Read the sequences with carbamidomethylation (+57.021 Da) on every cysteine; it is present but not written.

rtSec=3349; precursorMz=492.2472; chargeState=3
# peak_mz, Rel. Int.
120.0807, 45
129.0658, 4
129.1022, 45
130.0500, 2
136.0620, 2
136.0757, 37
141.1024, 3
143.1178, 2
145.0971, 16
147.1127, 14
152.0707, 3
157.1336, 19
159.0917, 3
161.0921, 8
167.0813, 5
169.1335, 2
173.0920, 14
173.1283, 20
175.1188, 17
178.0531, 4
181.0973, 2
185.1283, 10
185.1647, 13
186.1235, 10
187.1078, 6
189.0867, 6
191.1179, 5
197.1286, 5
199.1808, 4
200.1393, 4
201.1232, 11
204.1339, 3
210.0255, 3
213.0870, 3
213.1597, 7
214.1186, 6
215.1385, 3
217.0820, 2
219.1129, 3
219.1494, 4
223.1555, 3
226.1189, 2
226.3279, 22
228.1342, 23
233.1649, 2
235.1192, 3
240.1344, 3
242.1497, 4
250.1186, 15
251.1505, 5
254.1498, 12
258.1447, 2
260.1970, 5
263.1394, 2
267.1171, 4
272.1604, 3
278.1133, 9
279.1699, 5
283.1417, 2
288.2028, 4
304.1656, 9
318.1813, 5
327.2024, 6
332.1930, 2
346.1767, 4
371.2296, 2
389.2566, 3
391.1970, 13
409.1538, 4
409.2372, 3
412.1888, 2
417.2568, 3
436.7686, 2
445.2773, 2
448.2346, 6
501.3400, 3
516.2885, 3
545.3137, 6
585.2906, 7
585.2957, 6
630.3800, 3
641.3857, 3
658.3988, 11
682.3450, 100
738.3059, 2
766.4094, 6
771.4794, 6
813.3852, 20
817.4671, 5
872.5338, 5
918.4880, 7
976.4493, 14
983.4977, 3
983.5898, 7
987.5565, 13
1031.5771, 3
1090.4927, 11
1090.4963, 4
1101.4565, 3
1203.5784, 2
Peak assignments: y1+ (175.1188), y2+ (288.2028), y3+ (448.2346), y4+ (585.2906), y5+ (682.3450), y6+ (813.3852), y7+ (976.4493), y8+ (1090.4927), y9+ (1203.5784), b2+ (173.0920), b3+ (272.1604), b3-H2O+ (254.1498), a2+ (145.0971), int. VLN (327.2024), int. LNY (391.1970), int. NYM (409.1538), imm Y (136.0757)
Peptide matches:
* ATVLNYMPHCIR (confident)
Precursor error: -1.6 ppm
Explained intensity: 35%
Cleavages seen: 10 of 11
Stretches of unproven order: A1-T2

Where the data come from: This one is from Rattus norvegicus. The sample: strain: Brown Norway; material: visual cortex. The protease used was trypsin. The mass spectrometer used for acquisition was Orbitrap Exploris 480.